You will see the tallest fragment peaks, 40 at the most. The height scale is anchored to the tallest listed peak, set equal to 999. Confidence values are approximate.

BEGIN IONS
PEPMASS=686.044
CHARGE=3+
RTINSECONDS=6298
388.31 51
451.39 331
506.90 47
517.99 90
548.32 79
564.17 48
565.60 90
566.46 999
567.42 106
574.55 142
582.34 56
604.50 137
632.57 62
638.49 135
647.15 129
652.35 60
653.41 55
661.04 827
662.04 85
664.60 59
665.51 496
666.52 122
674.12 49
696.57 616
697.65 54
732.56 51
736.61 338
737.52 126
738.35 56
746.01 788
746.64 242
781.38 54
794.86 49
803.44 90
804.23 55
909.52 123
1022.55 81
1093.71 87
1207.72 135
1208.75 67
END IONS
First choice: FASFEAQGALANIAVDK(tmtpro)
Reliability: very strong, 99%
Molecular formula: C87[13C]7H147N21[15N]2O28 | Calculated mass: 2055.0961 Da | Share of listed intensity explained: 84% | From protein: HLA class II histocompatibility antigen, DR alpha chain (HLA-DRA, P01903) | Residues: 76-92 | Taxon: Homo sapiens | Precursor neutral mass: 2055.110 Da
Ions assigned: y1 (451.39), y7^2+ (517.99), y8-H2O^2+ (565.60), y2 (566.46), y2 iso1 (567.42), y8^2+ (574.55), b5 (582.34), b12^2+ (604.50), y10^2+ (638.49), b6 (653.41), b13^2+ (661.04), y3 (665.51), y3 iso1 (666.52), b14^2+ (696.57), y4 (736.61), y4 iso1 (737.52), b15^2+ (746.01), b7 (781.38), b16^2+ (803.44), b9 (909.52), b10 (1022.55), b11 (1093.71), b12 (1207.72), b12 iso1 (1208.75)

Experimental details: Sample origin: Homo sapiens. Sample details: strain: Ramos; material: cells. Digested with trypsin. Fragmentation was done with CID. Fragment m/z values are accurate only to about 0.5.